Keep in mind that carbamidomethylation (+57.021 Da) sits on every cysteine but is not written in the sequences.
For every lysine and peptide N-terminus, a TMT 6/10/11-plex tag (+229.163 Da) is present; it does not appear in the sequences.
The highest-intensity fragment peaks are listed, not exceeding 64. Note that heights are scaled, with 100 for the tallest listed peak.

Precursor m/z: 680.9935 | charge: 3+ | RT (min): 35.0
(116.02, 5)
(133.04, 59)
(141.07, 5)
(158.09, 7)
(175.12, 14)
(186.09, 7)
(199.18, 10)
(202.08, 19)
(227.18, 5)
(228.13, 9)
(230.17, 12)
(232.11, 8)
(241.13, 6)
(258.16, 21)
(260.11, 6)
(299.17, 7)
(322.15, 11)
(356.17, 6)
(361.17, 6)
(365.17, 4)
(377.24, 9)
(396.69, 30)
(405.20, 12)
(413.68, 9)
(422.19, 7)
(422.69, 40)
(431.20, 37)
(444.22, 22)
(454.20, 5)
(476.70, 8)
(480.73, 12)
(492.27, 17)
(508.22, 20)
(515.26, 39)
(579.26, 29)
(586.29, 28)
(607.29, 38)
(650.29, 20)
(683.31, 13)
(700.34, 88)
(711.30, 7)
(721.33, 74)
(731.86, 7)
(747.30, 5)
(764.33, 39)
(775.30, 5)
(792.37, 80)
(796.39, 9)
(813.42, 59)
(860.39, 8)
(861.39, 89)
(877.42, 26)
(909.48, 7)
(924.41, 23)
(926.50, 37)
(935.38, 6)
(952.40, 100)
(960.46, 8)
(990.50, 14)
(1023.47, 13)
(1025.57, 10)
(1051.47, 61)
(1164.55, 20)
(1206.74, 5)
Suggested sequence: FDDNACVLLNAAGEM[+15.9949]R, very high
Modifications: oxidation on M15
Precursor mass error: -1.0 ppm
Backbone bonds with an ion: 13 of 15
Source protein: Large ribosomal subunit protein uL14 (rplN, A0A1Z3W7C2)
Residues whose order the peaks leave open: L9-N10, G13-E14
What each peak is:
b6: 952.40
y7-CH4SO: 700.34
b5: 792.37
b4: 721.33
b7: 1051.47
immonium C(cam): 133.04
y8-CH4SO: 813.42
y5-CH4SO: 515.26
b3: 607.29
y9-CH4SO: 926.50
y5: 579.26
y6-CH4SO: 586.29
y8: 877.42
a6: 924.41
y4-CH4SO: 444.22
y2-CH4SO: 258.16
b8: 1164.55
y6: 650.29
y4: 508.22
b2: 492.27
y1: 175.12
y9: 990.50
a7: 1023.47
intact tag: 230.17
y2: 322.15
internal LL-CO: 199.18
y10-CH4SO: 1025.57
b1: 377.24
internal LN: 228.13
y8-NH3: 860.39
internal CV-CO: 232.11
y1-NH3: 158.09
internal LNA: 299.17
internal NA: 186.09
b6-NH3: 935.38
internal CV: 260.11
y7-NH3: 747.30
internal LL: 227.18

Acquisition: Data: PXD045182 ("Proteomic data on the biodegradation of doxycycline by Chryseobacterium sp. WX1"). The sample derives from Chryseobacterium sp. P567. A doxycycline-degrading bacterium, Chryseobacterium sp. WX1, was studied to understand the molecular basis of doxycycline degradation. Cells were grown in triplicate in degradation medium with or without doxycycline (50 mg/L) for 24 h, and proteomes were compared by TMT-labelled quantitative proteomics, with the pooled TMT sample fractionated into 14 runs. Sample conditions: strain: WX1; material: cells; time: 24 h; medium: doxycycline degradation medium. The digest was prepared with trypsin. The mass spectrometer used was Orbitrap Exploris 480, with HCD as the fragmentation method.